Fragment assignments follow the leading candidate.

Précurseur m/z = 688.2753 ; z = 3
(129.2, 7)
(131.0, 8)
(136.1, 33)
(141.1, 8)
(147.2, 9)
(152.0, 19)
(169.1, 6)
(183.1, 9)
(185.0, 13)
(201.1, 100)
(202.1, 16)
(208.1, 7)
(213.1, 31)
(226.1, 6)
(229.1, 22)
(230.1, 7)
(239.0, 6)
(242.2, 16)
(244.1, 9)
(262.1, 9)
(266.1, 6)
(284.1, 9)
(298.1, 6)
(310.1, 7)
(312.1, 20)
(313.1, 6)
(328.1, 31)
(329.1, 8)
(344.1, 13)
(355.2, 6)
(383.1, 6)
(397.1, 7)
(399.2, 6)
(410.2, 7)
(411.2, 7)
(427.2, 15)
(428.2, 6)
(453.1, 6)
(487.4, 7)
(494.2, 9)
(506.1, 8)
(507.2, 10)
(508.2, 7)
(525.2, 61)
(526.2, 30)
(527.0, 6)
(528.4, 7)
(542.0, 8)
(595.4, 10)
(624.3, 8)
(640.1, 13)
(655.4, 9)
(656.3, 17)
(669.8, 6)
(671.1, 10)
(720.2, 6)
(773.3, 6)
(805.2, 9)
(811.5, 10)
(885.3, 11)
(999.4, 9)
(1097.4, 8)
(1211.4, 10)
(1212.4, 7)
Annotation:
147.2: y(1)
284.1: y(2)
525.2: y(5)
999.4: y(9)
229.1: b(2)
344.1: b(3)
266.1: y(2)-H2O
410.2: y(4)-H2O
411.2: y(4)-NH3
507.2: y(5)-H2O
1211.4: y(11)-H3PO4
201.1: a(2)
328.1: b(6)++ or y(9)-H2O+++
655.4: y(11)++ or b(6)
1212.4: y(11)-H3PO4 13C
Sequences that fit: {"DLDPDVVT(ph)EDEDDPGSHK": 0.95}
Calculated mass: 2061.8052 Da
Error: -0.5 ppm
Backbone bonds with an ion: 6 of 17
From protein: Bromodomain adjacent to zinc finger domain protein 1A (Baz1a, O88379)
Species: Mus musculus
Measured neutral mass: 2061.804 Da
Residues whose order the peaks leave open: D1-L2, P4-E9, D10-D13, P14-S16

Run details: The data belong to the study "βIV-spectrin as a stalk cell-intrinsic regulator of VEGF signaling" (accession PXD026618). The analysed material came from Mus musculus. Conditions of this sample: material: endothelial cells; extract: phosphopeptide enrichment, TiO2. The instrument used was Orbitrap Fusion Lumos. Fragments were measured at unit resolution, so match them within 0.5 m/z.